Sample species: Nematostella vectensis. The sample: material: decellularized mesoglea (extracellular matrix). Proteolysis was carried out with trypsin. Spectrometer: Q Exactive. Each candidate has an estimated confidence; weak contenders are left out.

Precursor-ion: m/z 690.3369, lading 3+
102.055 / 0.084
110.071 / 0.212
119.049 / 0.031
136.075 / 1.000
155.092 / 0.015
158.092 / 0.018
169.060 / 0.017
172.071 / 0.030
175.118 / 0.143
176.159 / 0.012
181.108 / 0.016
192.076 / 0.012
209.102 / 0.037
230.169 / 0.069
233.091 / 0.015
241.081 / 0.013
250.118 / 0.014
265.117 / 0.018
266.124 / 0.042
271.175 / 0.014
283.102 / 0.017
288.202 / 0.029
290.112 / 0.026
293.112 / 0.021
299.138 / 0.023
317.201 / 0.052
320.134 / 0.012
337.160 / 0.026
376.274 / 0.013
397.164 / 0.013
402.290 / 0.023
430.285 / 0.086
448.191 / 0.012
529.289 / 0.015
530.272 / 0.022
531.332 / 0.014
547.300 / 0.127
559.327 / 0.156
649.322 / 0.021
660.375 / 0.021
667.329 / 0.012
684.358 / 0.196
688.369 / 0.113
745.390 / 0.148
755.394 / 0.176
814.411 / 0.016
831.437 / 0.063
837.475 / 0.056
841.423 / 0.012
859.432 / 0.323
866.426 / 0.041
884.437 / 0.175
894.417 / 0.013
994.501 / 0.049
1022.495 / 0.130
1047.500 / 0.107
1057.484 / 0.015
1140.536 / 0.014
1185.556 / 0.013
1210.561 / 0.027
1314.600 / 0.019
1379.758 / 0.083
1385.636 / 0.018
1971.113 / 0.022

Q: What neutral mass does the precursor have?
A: 2067.989 Da, which is the difference m/z − 1.00728 multiplied by 3.

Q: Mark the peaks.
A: 175.12 y(1) +R | 288.20 y(2) +I | 547.30 y(4) +QM | 684.36 y(5) +H | 755.39 y(6) +A | 884.44 y(7) +E | 1047.50 y(8) +Y | 1210.56 y(9) +Y | 317.20 b(1) +(+229.16)-S | 430.29 b(2) +I | 559.33 b(3) +E | 688.37 b(4) +E | 745.39 b(5) +G | 859.43 b(6) +N | 1022.50 b(7) +Y | 1185.56 b(8) +Y | 1314.60 b(9) +E | 1385.64 b(10) +A | 158.09 y(1)-NH3 | 271.18 y(2)-NH3 | 529.29 y(4)-H2O | 530.27 y(4)-NH3 | 667.33 y(5)-NH3 | 866.43 y(7)-H2O | 841.42 b(6)-H2O | 402.29 a(2) | 531.33 a(3) | 660.38 a(4) | 831.44 a(6) | 994.50 a(7) | 172.07 int. GN | 181.11 int. AH-CO | 209.10 int. AH | 265.12 int. YE-CO | 266.12 int. HQ | 293.11 int. YE | 337.16 int. AHQ | 397.16 int. HQM | 102.06 imm(E) | 110.07 imm(H) | 136.08 imm(Y) | 230.17 cleaved tag

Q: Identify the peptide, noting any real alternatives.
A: (+229.16)-SIEEGNYYEAHQMIR (0.99)

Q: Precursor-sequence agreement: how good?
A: The calculated m/z comes out at 690.3368, for an error of +0.1 ppm.

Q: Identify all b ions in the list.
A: b1, b2, b3, b4, b5, b6, b7, b8, b9 and b10.

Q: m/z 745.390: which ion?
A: mz=745.390; ion=b(5); description=the first 5 residues (SIEEG), charge 1+

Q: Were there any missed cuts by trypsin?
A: No missed cleavages.